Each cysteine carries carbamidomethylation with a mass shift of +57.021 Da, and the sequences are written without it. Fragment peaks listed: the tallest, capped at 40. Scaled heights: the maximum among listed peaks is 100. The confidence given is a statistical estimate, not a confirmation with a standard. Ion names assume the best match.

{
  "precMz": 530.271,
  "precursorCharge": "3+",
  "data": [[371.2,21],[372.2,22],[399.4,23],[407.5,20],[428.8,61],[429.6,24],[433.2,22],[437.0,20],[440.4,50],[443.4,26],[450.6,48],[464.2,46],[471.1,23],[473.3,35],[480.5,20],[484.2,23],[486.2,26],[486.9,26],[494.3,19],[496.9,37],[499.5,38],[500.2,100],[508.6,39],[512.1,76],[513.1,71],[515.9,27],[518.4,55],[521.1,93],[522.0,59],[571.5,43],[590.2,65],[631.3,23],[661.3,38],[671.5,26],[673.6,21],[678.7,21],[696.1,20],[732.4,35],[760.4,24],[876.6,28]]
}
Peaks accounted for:
428.8 b8++
440.4 y8++
464.2 b9++
496.9 y9++
500.2 b10++
590.2 y5
631.3 y12++
661.3 y6
732.4 y7
Proposed peptide: GRIPTAIM(+15.99)AAYEAAH at M+1 (prob. 75%); alternatively GRIP(+15.99)TAIMAAYEAAH at M+1 (prob. 5%); alternatively none of these (prob. 20%)
Localization is not certain.
Neutral mass: 1587.791 Da (M+1 peak)

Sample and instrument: Sample conditions: organism: Homo sapiens; material: ancient dental calculus. Digestion protease: trypsin. Fragment masses are of low resolution, good to about 0.5 m/z.